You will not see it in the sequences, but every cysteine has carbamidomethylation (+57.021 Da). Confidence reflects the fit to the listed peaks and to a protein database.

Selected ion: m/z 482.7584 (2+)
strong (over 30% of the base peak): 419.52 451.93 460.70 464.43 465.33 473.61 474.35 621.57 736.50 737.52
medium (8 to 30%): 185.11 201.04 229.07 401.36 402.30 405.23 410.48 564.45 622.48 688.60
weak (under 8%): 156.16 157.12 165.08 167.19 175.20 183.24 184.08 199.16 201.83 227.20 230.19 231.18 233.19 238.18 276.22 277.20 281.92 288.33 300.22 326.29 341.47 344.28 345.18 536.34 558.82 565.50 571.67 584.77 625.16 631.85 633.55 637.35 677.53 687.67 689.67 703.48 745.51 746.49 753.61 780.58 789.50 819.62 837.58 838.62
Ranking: {"(+26.02)-TTDGYLLR": "65%"}
Precursor neutral mass: 963.502 Da
Fragment matches: 175.20 = y1; 229.07 = b2; 288.33 = y2; 326.29 = b3-H2O; 344.28 = b3; 401.36 = y3; 402.30 = y3 iso1; 410.48 = y7-H2O++; 419.52 = y7++; 473.61 = p-H2O++; 536.34 = a5; 564.45 = y4; 565.50 = y4 iso1; 621.57 = y5; 622.48 = y5 iso1; 677.53 = b6; 736.50 = y6; 737.52 = y6 iso1; 819.62 = y7-H2O; 837.58 = y7; 838.62 = y7 iso1

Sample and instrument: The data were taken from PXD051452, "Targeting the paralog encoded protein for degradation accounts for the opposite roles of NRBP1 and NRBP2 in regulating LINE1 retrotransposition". Sample source (organism): Homo sapiens. Sample details: strain: MCF-7; material: cells; extract: immunoprecipitate, in-gel trypsin digest. The sample was digested using trypsin. Fragment tolerance: 0.5 m/z.